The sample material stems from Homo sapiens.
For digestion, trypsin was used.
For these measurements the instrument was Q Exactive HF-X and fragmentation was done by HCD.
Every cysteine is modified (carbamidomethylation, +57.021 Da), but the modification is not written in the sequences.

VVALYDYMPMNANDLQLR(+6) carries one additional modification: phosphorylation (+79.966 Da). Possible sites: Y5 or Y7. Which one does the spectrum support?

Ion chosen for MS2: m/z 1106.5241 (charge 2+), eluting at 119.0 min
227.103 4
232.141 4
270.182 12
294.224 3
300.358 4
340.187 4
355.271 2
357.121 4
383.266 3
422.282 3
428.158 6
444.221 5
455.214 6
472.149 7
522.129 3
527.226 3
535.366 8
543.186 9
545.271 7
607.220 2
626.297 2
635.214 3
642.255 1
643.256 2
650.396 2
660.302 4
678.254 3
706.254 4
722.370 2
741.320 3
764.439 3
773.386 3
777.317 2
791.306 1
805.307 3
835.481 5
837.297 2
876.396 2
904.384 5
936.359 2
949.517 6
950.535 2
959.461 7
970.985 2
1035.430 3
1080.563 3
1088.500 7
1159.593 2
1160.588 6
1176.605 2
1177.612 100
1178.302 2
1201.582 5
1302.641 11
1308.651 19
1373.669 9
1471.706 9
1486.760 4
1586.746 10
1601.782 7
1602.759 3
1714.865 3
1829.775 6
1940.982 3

The site is Y5: VVALY(ph)DYMPMNANDLQLR(+6). It is Y5, and not Y7, that fits b(6) at 741.320, y(12) at 1471.706 and y(13) at 1586.746.

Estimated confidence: 99%
Labelled peaks:
270.182 → b(3)
294.224 → y(2)
355.271 → a(4)
357.121 → internal-LY(ph)
383.266 → b(4)
422.282 → y(3)
428.158 → internal-ALY(ph)
472.149 → internal-LY(ph)D
522.129 → internal-Y(ph)DY
527.226 → internal-VALY(ph)
535.366 → y(4)
543.186 → internal-ALY(ph)D
626.297 → b(5)
635.214 → internal-LY(ph)DY
643.256 → internal-PMNAND
650.396 → y(5)
741.320 → b(6)
764.439 → y(6)
835.481 → y(7)
876.396 → a(7)
904.384 → b(7)
949.517 → y(8)
1035.430 → b(8)
1080.563 → y(9)
1159.593 → y(10)-H2O
1160.588 → y(10)-NH3
1177.612 → y(10)
1308.651 → y(11)
1471.706 → y(12)
1586.746 → y(13)
1829.775 → y(14)